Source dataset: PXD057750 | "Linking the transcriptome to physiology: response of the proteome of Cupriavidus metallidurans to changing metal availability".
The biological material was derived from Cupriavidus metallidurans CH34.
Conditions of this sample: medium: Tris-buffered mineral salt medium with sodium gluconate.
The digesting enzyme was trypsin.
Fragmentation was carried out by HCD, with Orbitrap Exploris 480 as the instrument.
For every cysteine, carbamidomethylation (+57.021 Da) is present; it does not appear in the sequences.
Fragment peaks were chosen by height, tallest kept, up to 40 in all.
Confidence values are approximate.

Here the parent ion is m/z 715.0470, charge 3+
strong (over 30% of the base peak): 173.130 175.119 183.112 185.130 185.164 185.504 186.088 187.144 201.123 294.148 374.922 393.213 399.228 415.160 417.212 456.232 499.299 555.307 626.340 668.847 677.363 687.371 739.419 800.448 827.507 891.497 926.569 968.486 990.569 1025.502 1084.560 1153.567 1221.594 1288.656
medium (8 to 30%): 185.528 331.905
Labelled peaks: internal-VT-CO 173.130 | internal-VT-H2O 183.112 | internal-AL 185.130 | internal-GQ 186.088 | internal-VT 201.123 | y2 294.148 | y3 393.213 | b4 456.232 | b5 555.307 | b6 626.340 | b14-NH3 2+ 668.847 | y6 677.363 | b7 739.419 | y8 891.497 | y9-CH4SO 926.569 | b10 968.486 | y9 990.569 | b11 1025.502 | b12 1153.567
Leading candidate: RGNQVALGGDGQVTLGNIVM(+15.99)K [0.99]
Mods: oxidation on M20
Elemental formula: C89H155N29O30S
Calculated mass: 2142.1215 Da
Species: Cupriavidus metallidurans